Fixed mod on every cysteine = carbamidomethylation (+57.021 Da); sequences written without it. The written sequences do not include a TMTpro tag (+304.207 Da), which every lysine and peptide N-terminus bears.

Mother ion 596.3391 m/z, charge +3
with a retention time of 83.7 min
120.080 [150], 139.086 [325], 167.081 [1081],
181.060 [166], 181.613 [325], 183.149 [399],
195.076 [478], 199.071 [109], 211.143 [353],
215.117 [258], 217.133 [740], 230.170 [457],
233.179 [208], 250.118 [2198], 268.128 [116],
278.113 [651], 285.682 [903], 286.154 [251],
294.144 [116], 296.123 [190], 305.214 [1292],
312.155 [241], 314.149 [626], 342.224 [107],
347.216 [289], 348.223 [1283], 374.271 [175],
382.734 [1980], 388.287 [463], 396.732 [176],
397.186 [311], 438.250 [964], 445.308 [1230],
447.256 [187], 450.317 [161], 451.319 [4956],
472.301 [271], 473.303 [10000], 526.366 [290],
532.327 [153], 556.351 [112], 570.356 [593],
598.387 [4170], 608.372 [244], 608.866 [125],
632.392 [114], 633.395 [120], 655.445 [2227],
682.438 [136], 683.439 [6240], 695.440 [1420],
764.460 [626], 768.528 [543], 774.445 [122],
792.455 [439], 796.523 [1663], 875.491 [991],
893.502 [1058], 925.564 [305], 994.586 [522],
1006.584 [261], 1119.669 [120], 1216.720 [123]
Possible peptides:
- PAPLLES(ph)PFK - 99%
Modifications: phosphorylation on S7 | Chemical formula: C69[13C]14H134N13[15N]4O23P | Monoisotopic mass: 1785.9927 Da | Intensity explained: 74% | Cleavages seen: 8 of 9 | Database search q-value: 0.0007 | From protein: AP-3 complex subunit beta-1 (AP3B1, O00203) | Position in protein: 603-612 | Neutral mass: 1785.995 Da
Fragment matches: 120.080: imm F, 183.149: internal PL-CO, 211.143: internal PL, 305.214: tag ion, 348.223: y3^2, 374.271: a1, 382.734: y4-H3PO4^2, 445.308: a2, 447.256: y5-H3PO4^2, 451.319: y1, 473.303: b2, 570.356: b3, 598.387: y2, 608.866: y8-H3PO4^2, 655.445: a4, 683.439: b4, 695.440: y3, 764.460: y4-H3PO4, 768.528: a5, 796.523: b5, 893.502: y5-H3PO4, 925.564: b6, 994.586: b7-H3PO4, 1006.584: y6-H3PO4, 1119.669: y7-H3PO4, 1216.720: y8-H3PO4

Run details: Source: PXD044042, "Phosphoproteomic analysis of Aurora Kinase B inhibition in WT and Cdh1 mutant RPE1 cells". The sample analysed here came from Homo sapiens. Sample details: strain: RPE1; material: cells; tmt mix: wild type and Cdh1 mutant, barasertib and untreated. Digestion was done with trypsin. Data were collected with HCD fragmentation on Orbitrap Eclipse.